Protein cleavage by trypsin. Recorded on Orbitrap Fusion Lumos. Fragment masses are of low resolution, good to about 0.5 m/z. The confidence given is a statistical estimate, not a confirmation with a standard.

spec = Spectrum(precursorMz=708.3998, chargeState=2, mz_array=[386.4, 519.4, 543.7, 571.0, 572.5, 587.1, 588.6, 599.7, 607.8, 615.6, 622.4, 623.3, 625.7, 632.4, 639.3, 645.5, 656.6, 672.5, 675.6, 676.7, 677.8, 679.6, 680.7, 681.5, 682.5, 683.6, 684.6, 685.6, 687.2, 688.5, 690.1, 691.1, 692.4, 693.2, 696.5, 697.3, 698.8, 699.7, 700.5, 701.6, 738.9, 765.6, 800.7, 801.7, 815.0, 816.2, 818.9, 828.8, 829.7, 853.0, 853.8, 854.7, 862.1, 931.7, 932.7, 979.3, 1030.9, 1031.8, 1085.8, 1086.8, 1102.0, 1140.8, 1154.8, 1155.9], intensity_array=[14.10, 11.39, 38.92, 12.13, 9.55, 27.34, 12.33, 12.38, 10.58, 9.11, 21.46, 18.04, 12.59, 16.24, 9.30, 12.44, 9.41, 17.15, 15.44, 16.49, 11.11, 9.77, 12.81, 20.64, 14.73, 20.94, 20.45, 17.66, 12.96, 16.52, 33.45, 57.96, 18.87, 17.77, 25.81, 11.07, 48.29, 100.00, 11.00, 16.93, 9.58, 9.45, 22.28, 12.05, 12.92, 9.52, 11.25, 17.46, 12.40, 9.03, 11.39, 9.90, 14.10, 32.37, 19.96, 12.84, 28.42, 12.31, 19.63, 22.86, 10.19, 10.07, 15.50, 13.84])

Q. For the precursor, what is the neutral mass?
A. It is 1414.785 Da, since (m/z − 1.00728) × 2 gives that value.

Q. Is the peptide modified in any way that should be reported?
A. No, nothing to report.

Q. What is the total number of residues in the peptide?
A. The peptide is 13 residues long.

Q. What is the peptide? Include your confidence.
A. SNLAVMVIPTDKK (0.99)

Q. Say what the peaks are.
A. 699.7 is precursor-H2O^2, 931.7 is y8, 1030.9 is y9, 800.7 is y7, 932.7 is y8 13C, 701.6 is y6, 386.4 is b4, 588.6 is y5, 1031.8 is y9 13C, 801.7 is y7 13C

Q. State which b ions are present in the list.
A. b4.